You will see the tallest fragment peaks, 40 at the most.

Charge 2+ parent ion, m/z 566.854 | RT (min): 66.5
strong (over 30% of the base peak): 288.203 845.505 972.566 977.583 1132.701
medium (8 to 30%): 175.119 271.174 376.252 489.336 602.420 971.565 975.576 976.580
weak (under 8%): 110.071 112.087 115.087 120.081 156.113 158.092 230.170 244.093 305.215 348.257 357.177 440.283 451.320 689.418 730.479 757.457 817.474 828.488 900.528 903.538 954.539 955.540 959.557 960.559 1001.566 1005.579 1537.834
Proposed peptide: (tmtpro)-ALIQDIR
ID confidence: 90%
Competing matches: (tmtpro)-ALLQDLR (prob. 10%)
Chemical formula: C44[13C]7H90N12[15N]2O14 | Calculated monoisotopic mass: 1131.6936 Da | Intensity explained: 57% | Cleavages seen: 6 of 6 | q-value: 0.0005 | Measured neutral mass: 1131.693 Da
Interpreted peaks, taking the likeliest candidate: 112.087 is imm R-NH3; 158.092 is y1-NH3; 175.119 is y1; 244.093 is int QD; 271.174 is y2-NH3; 288.203 is y2; 305.215 is intact tag; 348.257 is a1; 357.177 is int IQD; 376.252 is b1; 489.336 is b2; 602.420 is b3; 730.479 is b4; 757.457 is y6; 845.505 is b5; 1132.701 is prec

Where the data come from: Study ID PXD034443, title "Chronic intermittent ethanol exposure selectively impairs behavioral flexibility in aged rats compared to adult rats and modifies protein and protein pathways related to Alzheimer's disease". Sample source (organism): Rattus norvegicus. Conditions of this sample: material: hippocampus; time: young adult (8 weeks old at start); tmt mix: ethanol gavage and water gavage rats; fraction: 5. The digestion used trypsin. Instrument: Q Exactive HF.